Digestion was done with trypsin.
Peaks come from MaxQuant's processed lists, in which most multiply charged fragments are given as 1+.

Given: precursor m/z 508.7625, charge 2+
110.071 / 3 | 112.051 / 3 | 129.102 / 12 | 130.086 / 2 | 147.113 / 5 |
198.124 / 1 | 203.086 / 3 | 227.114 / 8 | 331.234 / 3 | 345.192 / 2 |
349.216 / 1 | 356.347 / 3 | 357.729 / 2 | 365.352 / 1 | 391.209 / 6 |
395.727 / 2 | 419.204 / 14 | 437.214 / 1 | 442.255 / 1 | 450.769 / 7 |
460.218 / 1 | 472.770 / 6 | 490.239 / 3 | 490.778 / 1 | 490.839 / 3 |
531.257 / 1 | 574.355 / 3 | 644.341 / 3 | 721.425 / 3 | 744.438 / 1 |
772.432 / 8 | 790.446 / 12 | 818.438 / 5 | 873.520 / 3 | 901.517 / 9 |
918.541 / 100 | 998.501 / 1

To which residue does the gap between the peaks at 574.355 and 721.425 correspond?
The gap amounts to 147.070; the matching residue is phenylalanine (F) at residue mass 147.068.

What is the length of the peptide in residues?
8 residues.

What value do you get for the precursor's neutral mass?
1015.510 Da. Working: subtract the proton mass 1.00728 from the m/z, then multiply by 2.

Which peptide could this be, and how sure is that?
KS[+79.9663]FKDALK
Probability correct: 99%

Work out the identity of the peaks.
129.102: y1-H2O+, 130.086: y1-NH3+, 147.113: y1+, 198.124: b2-H3PO4+, 331.234: y3+, 345.192: b3-H3PO4+, 395.727: y7-H3PO4++, 574.355: y5+, 721.425: y6+, 772.432: b7-H3PO4+, 790.446: y7-H3PO4+

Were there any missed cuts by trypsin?
Missed sites: 2, after K1 and K4.

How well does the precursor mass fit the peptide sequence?
We calculate m/z 508.7625, so the error is +0.1 ppm.